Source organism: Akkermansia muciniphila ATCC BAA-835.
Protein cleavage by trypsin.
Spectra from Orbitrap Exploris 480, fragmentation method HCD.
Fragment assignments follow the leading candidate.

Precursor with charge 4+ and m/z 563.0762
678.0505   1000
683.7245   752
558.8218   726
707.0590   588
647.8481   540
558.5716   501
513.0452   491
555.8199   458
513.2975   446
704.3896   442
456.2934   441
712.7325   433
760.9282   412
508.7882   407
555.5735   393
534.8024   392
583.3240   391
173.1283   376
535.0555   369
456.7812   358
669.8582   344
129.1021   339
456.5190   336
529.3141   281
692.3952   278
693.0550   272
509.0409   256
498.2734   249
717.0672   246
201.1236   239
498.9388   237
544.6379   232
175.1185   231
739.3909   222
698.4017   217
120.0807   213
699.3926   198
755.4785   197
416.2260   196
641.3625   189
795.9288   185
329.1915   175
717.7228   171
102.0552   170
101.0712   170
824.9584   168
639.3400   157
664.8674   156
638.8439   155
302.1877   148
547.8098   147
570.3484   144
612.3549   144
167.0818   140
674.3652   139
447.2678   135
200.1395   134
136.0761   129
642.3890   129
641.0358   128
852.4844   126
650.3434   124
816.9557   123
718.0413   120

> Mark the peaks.
Imm-E	102.06
a2	173.13
y1	175.12
b2	201.12
y3	329.19
y4	416.23
y8++	456.29
b12+++	498.94
y17++++	513.05
y17++++ iso1	513.30
y5	529.31
y18++++	534.80
y18++++ iso1	535.06
parent-H2O++++	558.57
parent-NH3++++	558.82
y10++	570.35
b5	583.32
b16+++	641.04
y6	642.39
b11++	669.86
y17+++	683.72
b18+++	692.40
y12++	699.39
y18+++	712.73
b12-NH3++	739.39
y7	755.48
b13-NH3++	795.93
b14-NH3++	852.48

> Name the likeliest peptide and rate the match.
1. ISPERIREELDRILLSPGR (confident, 99%)